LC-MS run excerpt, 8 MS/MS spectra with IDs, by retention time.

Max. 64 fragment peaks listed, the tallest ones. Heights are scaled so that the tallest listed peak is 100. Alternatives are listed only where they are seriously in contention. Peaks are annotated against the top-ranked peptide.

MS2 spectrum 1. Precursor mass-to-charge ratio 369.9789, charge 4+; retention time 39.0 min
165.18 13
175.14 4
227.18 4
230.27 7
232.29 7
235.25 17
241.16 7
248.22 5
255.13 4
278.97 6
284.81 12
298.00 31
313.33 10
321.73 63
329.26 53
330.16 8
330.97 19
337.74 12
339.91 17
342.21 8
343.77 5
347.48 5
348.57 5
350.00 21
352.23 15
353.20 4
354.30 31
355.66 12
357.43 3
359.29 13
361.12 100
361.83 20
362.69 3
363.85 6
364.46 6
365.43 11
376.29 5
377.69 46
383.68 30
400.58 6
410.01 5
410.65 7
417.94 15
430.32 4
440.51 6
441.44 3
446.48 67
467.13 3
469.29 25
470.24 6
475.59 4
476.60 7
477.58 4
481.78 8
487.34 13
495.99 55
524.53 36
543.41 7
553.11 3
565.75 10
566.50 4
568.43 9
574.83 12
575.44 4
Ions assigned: 175.14 y1 +R, 232.29 y2 +G, 329.26 y3 +P, 165.18 y3^2, 430.32 y4 +T, 487.34 y5 +G, 361.12 b4^2, 417.94 b5^2 +L, 446.48 b6^2 +G, 298.00 b6^3, 495.99 b7^2 +V, 524.53 b8^2 +G, 574.83 b9^2 +T, 383.68 b9^3, 469.29 y5-H2O
Peptide: [+229.1629]-RVVHLGVGTPGR
Reliability: firm
Also possible: none in contention

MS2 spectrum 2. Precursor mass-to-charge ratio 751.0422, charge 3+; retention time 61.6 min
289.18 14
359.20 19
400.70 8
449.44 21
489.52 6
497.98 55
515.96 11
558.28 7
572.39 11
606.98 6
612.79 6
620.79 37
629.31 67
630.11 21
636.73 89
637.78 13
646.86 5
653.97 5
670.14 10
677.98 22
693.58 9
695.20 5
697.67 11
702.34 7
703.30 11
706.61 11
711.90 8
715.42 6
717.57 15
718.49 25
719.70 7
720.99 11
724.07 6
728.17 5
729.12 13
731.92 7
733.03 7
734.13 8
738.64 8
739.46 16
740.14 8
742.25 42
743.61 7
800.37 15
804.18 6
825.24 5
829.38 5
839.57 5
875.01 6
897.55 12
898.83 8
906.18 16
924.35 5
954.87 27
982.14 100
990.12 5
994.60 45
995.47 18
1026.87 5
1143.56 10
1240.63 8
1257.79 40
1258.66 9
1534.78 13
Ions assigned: 289.18 y2 +NR, 703.30 y6, 800.37 y7 +P, 400.70 y7^2, 897.55 y8 +P, 449.44 y8^2, 994.60 y9 +P, 497.98 y9^2, 1534.78 y14, 359.20 b4^2, 515.96 b7^2 +SPE, 1143.56 b8 +L, 572.39 b8^2, 1257.79 b9 +N, 629.31 b9^2, 677.98 b10^2 +P, 982.14 b16^2, 715.42 y13-H2O^2, 1240.63 b9-NH3, 620.79 b9-H2O^2 or b9-NH3^2, 717.57 b4 or b11-H2O^2, 995.47 y9 iso1, 1258.66 b9 iso1
Peptide: [+229.1629]-SREDSPELNPPPGIEDNR
Reliability: firm
Also possible: none in contention

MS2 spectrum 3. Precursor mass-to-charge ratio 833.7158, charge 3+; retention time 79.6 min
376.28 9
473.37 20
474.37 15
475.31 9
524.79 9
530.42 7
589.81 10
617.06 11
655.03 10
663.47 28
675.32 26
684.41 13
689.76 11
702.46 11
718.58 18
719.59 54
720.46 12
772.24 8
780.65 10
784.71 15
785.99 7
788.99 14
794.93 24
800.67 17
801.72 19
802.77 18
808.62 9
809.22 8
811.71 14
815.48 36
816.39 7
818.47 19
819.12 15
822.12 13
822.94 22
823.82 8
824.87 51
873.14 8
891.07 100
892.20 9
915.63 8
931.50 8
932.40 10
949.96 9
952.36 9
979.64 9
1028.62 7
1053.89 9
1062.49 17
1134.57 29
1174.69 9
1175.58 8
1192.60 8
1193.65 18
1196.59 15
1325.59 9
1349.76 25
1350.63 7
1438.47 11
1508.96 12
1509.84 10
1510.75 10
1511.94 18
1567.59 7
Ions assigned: 376.28 y1 +K[+229.1629], 719.59 y4 +DNN, 818.47 y5 +V, 932.40 y6 +N, 1174.69 y8 +IE, 1196.59 b8, 1325.59 b9 +E, 663.47 b9^2, 1567.59 b11 +IE, 784.71 b11^2, 891.07 b13^2 +NV, 1062.49 b16^2 +DNN, 473.37 y2-NH3, 702.46 y4-NH3, 915.63 y6-NH3, 589.81 b8-H2O^2, 720.46 y4 iso1, 1175.58 y8 iso1
Peptide: [+229.1629]-SEDC[+57.0215]NETMEIENVDNNK[+229.1629]
Reliability: good
Also possible: none in contention

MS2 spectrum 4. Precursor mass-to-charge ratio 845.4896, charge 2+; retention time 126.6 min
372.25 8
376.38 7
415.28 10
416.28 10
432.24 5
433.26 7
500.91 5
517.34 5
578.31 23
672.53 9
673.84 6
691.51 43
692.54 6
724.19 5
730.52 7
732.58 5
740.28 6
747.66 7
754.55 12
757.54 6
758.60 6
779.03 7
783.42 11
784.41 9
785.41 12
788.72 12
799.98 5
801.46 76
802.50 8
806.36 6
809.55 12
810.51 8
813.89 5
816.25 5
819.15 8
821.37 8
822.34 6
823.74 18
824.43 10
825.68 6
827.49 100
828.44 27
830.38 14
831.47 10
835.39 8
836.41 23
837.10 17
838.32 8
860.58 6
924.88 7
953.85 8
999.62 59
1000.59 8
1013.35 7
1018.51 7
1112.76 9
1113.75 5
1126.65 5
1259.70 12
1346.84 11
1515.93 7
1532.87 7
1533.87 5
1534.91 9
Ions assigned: 672.53 y6, 801.46 y7 +E, 999.62 y9 +PT, 1112.76 y10 +I, 1259.70 y11 +F, 1346.84 y12 +S, 578.31 b3 +[+229.1629]-NSF, 691.51 b4 +I, 1018.51 b7 +PTE, 1515.93 b12, 836.41 precursor-H2O^2, 692.54 b4 iso1, 802.50 y7 iso1, 1113.75 y10 iso1
Peptide: [+229.1629]-NSFIPTEVSVLVR
Reliability: firm
Also possible: none in contention

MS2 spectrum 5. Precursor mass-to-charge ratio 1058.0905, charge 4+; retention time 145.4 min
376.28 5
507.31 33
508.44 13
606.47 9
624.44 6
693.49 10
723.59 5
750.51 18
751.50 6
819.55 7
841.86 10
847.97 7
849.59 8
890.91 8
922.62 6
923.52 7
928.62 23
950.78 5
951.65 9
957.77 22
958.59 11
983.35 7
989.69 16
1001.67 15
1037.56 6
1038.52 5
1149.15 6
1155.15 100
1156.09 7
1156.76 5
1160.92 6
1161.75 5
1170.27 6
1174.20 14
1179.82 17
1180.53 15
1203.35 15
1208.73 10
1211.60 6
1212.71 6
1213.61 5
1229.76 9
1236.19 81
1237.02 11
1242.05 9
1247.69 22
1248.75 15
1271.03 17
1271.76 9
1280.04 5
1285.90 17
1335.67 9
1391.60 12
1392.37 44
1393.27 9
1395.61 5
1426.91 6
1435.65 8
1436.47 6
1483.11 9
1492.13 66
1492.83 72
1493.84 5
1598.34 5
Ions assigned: 376.28 y1 +K[+229.1629], 507.31 y2 +M, 606.47 y3 +V, 693.49 y4 +S, 750.51 y5 +G, 849.59 y6 +V, 950.78 y7 +T, 1037.56 y8 +S, 1247.69 y10 +PL, 624.44 y10^2, 819.55 b6, 957.77 b17^2, 1271.03 b23^2, 1335.67 b24^2 +E, 1391.60 b25^2 +I, 1435.65 b26^2 +S, 1492.13 b27^2 +L, 1229.76 y10-H2O, 508.44 y2 iso1, 751.50 y5 iso1, 1248.75 y10 iso1
Peptide: [+229.1629]-NSFGLAPAAPLQVHAPLSPNQTVEISLPLSTVGSVMK[+229.1629]
Reliability: firm
Also possible: none in contention

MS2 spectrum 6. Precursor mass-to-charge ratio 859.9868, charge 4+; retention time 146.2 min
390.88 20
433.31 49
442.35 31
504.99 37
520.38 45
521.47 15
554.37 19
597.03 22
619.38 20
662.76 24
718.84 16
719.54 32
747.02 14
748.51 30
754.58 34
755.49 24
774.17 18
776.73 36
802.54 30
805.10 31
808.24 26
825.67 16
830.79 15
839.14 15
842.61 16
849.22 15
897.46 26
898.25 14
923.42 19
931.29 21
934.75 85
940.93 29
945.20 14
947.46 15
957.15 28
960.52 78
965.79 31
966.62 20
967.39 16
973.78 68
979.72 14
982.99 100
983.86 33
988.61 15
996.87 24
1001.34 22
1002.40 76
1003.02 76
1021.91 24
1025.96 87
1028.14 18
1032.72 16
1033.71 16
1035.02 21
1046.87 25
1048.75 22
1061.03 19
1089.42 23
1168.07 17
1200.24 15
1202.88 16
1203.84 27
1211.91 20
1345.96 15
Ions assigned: 433.31 y2 +GK[+229.1629], 520.38 y3 +S, 619.38 y4 +V, 748.51 y5 +E, 965.79 y16^2, 1001.34 y17^2 +A, 442.35 b2 +[+229.1629]-LV, 982.99 b18^2, 1089.42 b20^2 +VL, 1048.75 y18-H2O^2, 1032.72 y8 or b19^2, 521.47 y3 iso1
Peptide: [+229.1629]-LVPGGLAQSTGLLAVNDEVLEVNGIEVSGK[+229.1629]
Reliability: good
Also possible: none in contention

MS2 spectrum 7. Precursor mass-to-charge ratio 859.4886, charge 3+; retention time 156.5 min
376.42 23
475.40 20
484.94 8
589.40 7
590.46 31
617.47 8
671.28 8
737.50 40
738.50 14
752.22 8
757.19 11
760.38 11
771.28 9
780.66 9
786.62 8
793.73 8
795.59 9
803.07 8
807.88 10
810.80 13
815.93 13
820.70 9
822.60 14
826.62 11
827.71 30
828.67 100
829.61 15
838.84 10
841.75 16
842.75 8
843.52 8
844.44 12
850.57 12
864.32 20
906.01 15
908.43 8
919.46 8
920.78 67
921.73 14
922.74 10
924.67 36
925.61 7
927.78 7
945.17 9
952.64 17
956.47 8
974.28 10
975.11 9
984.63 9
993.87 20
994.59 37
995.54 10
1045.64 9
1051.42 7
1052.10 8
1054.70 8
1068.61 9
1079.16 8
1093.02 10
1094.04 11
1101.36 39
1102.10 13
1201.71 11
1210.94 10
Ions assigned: 376.42 y1 +K[+229.1629], 475.40 y2 +V, 590.46 y3 +D, 737.50 y4 +F, 850.57 y5 +L, 795.59 b6, 924.67 b7 +E, 828.67 b13^2, 864.32 b14^2 +A, 920.78 b15^2 +L, 1101.36 b18^2 +FDV, 738.50 y4 iso1, 925.61 b7 iso1
Peptide: [+229.1629]-GPPTNVEPFFINLALFDVK[+229.1629]
Reliability: good
Also possible: none in contention

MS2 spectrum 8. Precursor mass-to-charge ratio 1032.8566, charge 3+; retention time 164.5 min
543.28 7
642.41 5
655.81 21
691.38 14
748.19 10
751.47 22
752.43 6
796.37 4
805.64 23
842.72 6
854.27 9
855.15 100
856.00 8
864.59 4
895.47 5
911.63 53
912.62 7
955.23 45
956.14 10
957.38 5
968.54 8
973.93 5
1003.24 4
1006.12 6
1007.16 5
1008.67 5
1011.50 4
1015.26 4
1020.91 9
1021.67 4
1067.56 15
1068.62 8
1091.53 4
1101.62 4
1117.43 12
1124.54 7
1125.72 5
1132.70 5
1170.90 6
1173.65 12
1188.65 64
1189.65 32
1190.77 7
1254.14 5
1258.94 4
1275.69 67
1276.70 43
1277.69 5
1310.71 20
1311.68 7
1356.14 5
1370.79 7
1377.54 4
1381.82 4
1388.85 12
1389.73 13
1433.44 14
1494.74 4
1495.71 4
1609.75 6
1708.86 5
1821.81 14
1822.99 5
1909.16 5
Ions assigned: 751.47 y7, 864.59 y8 +I, 1091.53 y10 +NL, 1188.65 y11 +P, 1275.69 y12 +S, 1388.85 y13 +L, 968.54 b6, 1067.56 b7 +V, 1124.54 b8 +G, 1310.71 b9 +W, 655.81 b9^2, 1381.82 b10 +A, 691.38 b10^2, 1494.74 b11 +L, 748.19 b11^2, 1609.75 b12 +D, 805.64 b12^2, 1708.86 b13 +V, 855.15 b13^2, 911.63 b14^2 +L, 955.23 b15^2 +S, 1117.43 b18^2 +PNL, 1173.65 b19^2 +I, 1433.44 b24^2, 1370.79 y13-H2O, 752.43 y7 iso1, 1068.62 b7 iso1, 1125.72 b8 iso1, 1189.65 y11 iso1, 1276.70 y12 iso1, 1311.68 b9 iso1, 1495.71 b11 iso1
Peptide: [+229.1629]-MEDTDFVGWALDVLSPNLISTSMLGR
Reliability: firm
Also possible: none in contention

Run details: Origin (species): Homo sapiens. The proteins underwent trypsin digestion. The instrument in this experiment was Orbitrap Fusion Lumos; ions were fragmented by CID. MS2 resolution: low (0.5 m/z tolerance).